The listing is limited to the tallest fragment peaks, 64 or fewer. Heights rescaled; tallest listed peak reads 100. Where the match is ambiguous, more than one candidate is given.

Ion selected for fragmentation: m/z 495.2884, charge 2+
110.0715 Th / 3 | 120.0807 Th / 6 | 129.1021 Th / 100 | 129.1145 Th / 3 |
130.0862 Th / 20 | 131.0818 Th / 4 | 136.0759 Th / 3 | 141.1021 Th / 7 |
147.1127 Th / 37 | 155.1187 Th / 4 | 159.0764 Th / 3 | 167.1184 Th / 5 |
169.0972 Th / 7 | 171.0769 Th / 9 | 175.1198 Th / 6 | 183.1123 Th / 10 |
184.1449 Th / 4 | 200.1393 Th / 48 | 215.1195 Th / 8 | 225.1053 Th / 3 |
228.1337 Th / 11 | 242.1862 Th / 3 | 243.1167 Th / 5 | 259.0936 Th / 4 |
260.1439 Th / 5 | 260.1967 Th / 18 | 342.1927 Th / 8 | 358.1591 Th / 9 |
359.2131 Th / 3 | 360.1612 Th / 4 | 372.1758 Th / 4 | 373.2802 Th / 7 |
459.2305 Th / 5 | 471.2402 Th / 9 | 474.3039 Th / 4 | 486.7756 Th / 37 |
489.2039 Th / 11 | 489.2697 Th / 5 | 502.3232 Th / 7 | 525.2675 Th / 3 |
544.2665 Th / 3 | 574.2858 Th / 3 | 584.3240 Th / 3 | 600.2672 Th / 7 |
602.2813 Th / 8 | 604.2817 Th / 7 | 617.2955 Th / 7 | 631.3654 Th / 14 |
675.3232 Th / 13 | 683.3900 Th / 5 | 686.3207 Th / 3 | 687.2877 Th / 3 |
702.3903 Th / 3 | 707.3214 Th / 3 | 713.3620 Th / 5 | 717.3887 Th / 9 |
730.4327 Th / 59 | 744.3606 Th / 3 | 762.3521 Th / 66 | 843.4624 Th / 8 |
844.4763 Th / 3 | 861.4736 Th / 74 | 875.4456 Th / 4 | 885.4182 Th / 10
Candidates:
* KMVEEILK [99%]
Modified residues: none
Molecular formula: C44H80N10O13S
Theoretical neutral mass: 988.5627 Da
Mass error: -0.5 ppm
Bonds covered: 7 of 7
Protein match: Fibrinogen gamma chain (Fgg, P02680)
Position in protein: 114-121
Measured neutral mass: 988.562 Da
What each peak is:
129.1021: y1-18
130.0862: y1-17
147.1127: y1
242.1862: y2-18
243.1167: b2-17
259.0936: internal EE
260.1439: b2
260.1967: y2
358.1591: internal VEE
359.2131: b3
360.1612: internal MVE
372.1758: internal EEI
373.2802: y3
486.7756: parent-17^2
489.2039: internal MVEE
502.3232: y4
600.2672: b5-17
617.2955: b5
631.3654: y5
730.4327: y6
843.4624: b7
861.4736: y7

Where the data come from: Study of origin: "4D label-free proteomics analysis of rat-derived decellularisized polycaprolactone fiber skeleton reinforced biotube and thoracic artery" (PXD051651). Source organism: Rattus norvegicus. Sample conditions: material: decellularized polycaprolactone fiber reinforced biotube. The enzyme used for digestion was trypsin. Run on Orbitrap Fusion, fragmented with HCD.